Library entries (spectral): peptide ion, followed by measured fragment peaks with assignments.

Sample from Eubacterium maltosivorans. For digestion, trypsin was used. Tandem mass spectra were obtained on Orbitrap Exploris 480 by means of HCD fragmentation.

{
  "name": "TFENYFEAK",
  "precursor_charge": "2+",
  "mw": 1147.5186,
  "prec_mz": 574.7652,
  "mz_array": [101.472, 120.081, 124.128, 127.952, 129.102, 136.076, 199.182, 218.150, 221.128, 249.123, 276.441, 445.568, 469.039, 494.256, 771.372, 825.274, 882.393, 900.411, 974.763],
  "intensity_array": [10, 29, 12, 12, 30, 13, 13, 15, 100, 17, 11, 14, 13, 23, 14, 12, 15, 50, 13],
  "label": ["", "imm(F)", "", "", "y1-H2O", "imm(Y)", "", "y2", "a2", "b2", "", "", "", "y4", "y6", "", "y7-H2O", "y7", ""]
}
Chance of being right: 0.99

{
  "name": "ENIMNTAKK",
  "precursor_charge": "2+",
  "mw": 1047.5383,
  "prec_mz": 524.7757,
  "mz_array": [102.055, 121.957, 129.102, 135.979, 147.113, 200.138, 226.081, 244.093, 275.206, 294.146, 311.168, 339.163, 368.528, 515.769, 544.321, 561.329, 692.377, 805.461, 930.471],
  "intensity_array": [29, 14, 40, 14, 36, 16, 36, 56, 18, 21, 23, 28, 12, 46, 18, 71, 100, 44, 18],
  "label": ["a1", "", "y1-H2O", "", "y1", "int(AK)", "b2-H2O", "b2", "y2", "", "", "b3-H2O", "", "prec-H2O++", "", "", "y6", "y7", ""]
}
Chance of being right: 0.99

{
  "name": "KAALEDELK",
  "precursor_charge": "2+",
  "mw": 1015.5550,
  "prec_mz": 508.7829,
  "mz_array": [114.116, 129.102, 130.086, 131.233, 147.112, 155.117, 254.151, 260.196, 316.429, 500.271, 504.265, 746.390, 817.432, 888.463],
  "intensity_array": [13, 100, 19, 17, 24, 15, 16, 25, 17, 32, 16, 18, 48, 77],
  "label": ["", "y1-H2O", "y1-NH3", "", "y1", "", "b3-NH3", "y2", "", "prec-NH3++", "y4", "y6", "y7", "y8"]
}
Chance of being right: 0.99

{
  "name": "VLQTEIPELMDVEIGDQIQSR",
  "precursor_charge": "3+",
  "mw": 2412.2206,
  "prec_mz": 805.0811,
  "mz_array": [101.071, 104.053, 164.019, 175.118, 185.166, 187.108, 215.100, 227.102, 229.118, 262.151, 340.187, 341.144, 341.217, 390.209, 443.253, 458.743, 472.239, 503.290, 553.300, 571.307, 586.253, 614.330, 631.350, 666.377, 684.386, 685.377, 699.336, 746.374, 782.429, 803.399, 814.362, 865.428, 910.478, 916.484, 927.436, 1023.570, 1027.540, 1045.517, 1259.618, 1391.658],
  "intensity_array": [7, 11, 5, 6, 9, 6, 7, 6, 6, 17, 6, 5, 10, 17, 6, 9, 6, 14, 11, 18, 31, 5, 19, 11, 28, 6, 8, 17, 6, 100, 15, 6, 9, 35, 5, 7, 7, 38, 13, 7],
  "label": ["imm(Q)", "imm(M)", "", "y1", "a2", "int(DV-CO)", "int(DV)", "int(PE)", "int(VE)", "y2", "int(EIP)", "", "b3", "y3", "", "y8++", "int(LQTE)", "y4", "b5-H2O", "b5", "int(PELMD)", "y5-NH3", "y5", "b6-H2O", "b6", "", "", "y6", "", "y7", "", "y15++", "b8", "y8", "", "b9", "", "y9", "y11", ""]
}
Chance of being right: 0.99